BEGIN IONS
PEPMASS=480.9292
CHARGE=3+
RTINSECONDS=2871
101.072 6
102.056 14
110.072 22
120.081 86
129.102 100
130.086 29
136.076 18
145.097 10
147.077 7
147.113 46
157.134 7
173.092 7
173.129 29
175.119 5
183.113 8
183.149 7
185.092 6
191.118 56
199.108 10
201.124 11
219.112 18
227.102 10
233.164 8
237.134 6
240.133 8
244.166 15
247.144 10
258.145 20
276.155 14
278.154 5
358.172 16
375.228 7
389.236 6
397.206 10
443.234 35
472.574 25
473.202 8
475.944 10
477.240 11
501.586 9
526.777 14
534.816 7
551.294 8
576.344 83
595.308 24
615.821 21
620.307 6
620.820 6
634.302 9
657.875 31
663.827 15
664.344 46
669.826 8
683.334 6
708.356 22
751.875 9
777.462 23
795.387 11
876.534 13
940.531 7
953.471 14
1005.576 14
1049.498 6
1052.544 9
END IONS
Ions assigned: y_1+ at 147.113; y_2+ at 276.155; y_3+ at 389.236; y_10++ at 615.821; y_11++ at 664.344; y_11+++ at 443.234; b_9+ at 1052.544; b_9++ at 526.777; y_1-H2O+ at 129.102; y_1-NH3+ at 130.086; y_2-H2O+ at 258.145; a_2+ at 183.149; immonium Q at 101.072; immonium E at 102.056
Sequence: IPDEELRQALEK
How sure: 75%
Other candidates: IPEEEIRQAVEK (confidence 15%)
The fragments do not clearly separate these candidates.

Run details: The sample derives from Mus musculus. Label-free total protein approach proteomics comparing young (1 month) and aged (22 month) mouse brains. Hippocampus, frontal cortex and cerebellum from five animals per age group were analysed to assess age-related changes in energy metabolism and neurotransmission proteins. The sample: strain: C57BL/10J; extract: SDS lysate, MED FASP LysC and trypsin digest. Protease: trypsin. Run on Q Exactive HF, fragmented with HCD.